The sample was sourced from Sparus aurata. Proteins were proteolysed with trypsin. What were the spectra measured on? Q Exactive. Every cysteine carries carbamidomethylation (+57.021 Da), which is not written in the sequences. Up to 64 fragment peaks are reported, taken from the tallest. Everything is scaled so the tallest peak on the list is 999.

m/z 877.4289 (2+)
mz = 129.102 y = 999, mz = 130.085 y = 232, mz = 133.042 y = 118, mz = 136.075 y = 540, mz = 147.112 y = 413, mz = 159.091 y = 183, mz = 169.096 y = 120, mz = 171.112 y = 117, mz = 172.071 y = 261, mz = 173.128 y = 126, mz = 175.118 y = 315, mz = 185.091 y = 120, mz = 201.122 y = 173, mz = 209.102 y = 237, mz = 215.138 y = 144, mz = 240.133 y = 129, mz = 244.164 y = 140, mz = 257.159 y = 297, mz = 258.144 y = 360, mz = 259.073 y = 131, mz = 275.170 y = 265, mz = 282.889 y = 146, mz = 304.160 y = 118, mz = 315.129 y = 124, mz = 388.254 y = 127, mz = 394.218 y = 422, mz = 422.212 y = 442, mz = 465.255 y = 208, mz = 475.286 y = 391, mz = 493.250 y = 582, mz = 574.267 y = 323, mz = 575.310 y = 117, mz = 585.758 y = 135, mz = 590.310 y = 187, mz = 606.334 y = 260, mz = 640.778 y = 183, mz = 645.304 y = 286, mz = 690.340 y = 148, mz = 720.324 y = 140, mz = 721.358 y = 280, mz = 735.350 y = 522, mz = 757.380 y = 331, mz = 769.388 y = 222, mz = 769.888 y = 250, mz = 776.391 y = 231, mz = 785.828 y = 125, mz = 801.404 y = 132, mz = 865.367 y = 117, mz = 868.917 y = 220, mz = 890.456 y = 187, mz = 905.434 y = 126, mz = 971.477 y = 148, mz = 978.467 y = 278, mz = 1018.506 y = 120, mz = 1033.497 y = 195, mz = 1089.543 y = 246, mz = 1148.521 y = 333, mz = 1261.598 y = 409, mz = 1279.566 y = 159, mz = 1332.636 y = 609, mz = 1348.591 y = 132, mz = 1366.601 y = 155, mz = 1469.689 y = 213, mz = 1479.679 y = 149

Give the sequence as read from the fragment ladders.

At charge 2+, a precursor m/z of 877.4289 gives a neutral mass of 1752.843 Da.

From the C-terminus, the y series, with water plus one proton (19.018) as its origin:
y1 147.112: +128.094 = K
y2 275.170: +128.058 = Q
y3 388.254: +113.084 = L/I
y4 475.286: +87.032 = S
y5 590.310: +115.024 = D
y6 776.391: +186.081 = W
y7 905.434: +129.043 = E
y8 1033.497: +128.063 = Q
y9 1148.521: +115.024 = D
y10 1261.598: +113.077 = L/I
y11 1332.636: +71.038 = A
y12 1469.689: +137.053 = H
Last y -> MH+ (whole peptide): 284.16 = tentatively Q + R, order unknown

Reading from the N-terminal end, the b series starts at a proton (1.007):
b2 172.071: +171.064 = tentatively G + N, order unknown
b4 422.212: +250.141 = tentatively H + L/I, order unknown
b5 493.250: +71.038 = A
b6 606.334: +113.084 = L/I
b7 721.358: +115.024 = D
b9 978.467: +257.109 = tentatively A + W, or E + Q, order unknown
b11 1279.566: +301.099 = tentatively D + W, order unknown
b12 1366.601: +87.035 = S
b13 1479.679: +113.078 = L/I
Beyond the last b ion, up to the whole peptide (MH+, less water): 256.16 = tentatively K + Q, order unknown

Across the two ladders, b 172.071 to the complement of y 1469.689: 113.10 = L/I

The steps fix {171.064}LHALDQEWDSLQK, where a mass stands for residues that they leave open. Read L as L or I.

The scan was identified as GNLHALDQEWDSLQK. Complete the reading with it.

171.064 = GN (calculated 171.064)
The peptide's calculated mass is 1752.843 Da.

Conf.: high, 99%
Interpreted peaks: y1-H2O = 129.102 | y11 = 1332.636 | b5 = 493.250 | y12^2 = 735.350 | b4 = 422.212 | a4 = 394.218 | y1 = 147.112 | y10 = 1261.598 | y4 = 475.286 | y2-NH3 = 258.144 | y9 = 1148.521 | a3 = 257.159 | b7 = 721.358 | b9 = 978.467 | y2 = 275.170 | b2 = 172.071 | b6 = 606.334 | internal HA = 209.102 | y1-NH3 = 130.085 | y6 = 776.391 | parent-NH3^2 = 868.917 | y12 = 1469.689 | a5 = 465.255 | y8 = 1033.497 | y5 = 590.310 | W immonium = 159.091 | internal SL = 201.122 | b11 = 1279.566 | b12 = 1366.601 | b13 = 1479.679 | b12-H2O = 1348.591 | y3 = 388.254 | internal SL-CO = 173.128 | y7 = 905.434